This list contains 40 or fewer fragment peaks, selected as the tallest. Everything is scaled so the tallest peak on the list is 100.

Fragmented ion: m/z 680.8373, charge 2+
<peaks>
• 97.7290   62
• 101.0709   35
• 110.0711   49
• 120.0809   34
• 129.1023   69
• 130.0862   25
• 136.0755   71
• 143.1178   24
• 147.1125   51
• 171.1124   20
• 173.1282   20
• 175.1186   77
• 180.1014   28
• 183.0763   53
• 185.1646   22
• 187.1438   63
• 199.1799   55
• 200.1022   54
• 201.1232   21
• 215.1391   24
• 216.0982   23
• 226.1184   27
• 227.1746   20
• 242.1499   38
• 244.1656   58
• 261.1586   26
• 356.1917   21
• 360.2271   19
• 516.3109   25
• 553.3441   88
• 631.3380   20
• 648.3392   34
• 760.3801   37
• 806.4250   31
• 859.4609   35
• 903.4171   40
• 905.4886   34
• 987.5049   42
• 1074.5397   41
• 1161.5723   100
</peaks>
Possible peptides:
* AQSSGAVEDILDR: 0.99
Modifications: none; Monoisotopic mass: 1359.6630 Da; Precursor mass error: -2.2 ppm; Intensity explained: 31%; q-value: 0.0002; Order not shown by the fragments: A1-Q2, G5-V7, I10-D12
Annotated peaks:
* 101.0709 = Q immonium
* 175.1186 = y1
* 183.0763 = b2-NH3
* 200.1022 = b2
* 216.0982 = int. SGA
* 516.3109 = y4
* 631.3380 = y5
* 760.3801 = y6
* 987.5049 = y9
* 1074.5397 = y10
* 1161.5723 = y11

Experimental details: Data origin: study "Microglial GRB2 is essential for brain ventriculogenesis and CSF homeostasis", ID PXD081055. organism=Mus musculus. Digestion protease: trypsin. The spectra come from Q Exactive Plus, and fragmentation was by HCD.